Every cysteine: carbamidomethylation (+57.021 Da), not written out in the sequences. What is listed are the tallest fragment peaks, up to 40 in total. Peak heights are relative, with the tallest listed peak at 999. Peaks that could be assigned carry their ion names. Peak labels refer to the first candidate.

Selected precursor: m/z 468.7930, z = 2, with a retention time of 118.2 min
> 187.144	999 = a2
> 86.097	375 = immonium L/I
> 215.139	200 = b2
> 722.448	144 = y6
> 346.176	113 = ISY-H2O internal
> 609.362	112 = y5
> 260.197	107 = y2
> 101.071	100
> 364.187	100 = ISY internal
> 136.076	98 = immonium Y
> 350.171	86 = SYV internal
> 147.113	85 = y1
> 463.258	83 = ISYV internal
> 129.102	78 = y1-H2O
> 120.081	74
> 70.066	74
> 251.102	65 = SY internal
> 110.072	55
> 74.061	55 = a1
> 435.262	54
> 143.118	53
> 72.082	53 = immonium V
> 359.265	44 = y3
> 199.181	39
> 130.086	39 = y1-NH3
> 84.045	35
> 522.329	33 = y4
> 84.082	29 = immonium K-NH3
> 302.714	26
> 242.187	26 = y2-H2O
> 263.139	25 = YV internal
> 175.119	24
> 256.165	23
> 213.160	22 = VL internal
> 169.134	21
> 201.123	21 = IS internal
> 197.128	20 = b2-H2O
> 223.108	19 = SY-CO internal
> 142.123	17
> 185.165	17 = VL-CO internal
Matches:
1) TLISYVLK [99%]
Mods: none; Elemental formula: C45H77N9O12; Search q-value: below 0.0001; Species: Caenorhabditis elegans; Order not shown by the fragments: T1-L2

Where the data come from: The study's record names Caenorhabditis elegans and Homo sapiens. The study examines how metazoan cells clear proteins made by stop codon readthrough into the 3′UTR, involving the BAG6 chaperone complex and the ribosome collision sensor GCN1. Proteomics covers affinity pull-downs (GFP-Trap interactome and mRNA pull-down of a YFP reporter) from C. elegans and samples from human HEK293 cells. Digestion: trypsin. Spectra were acquired by HCD fragmentation; the instrument was Q Exactive HF.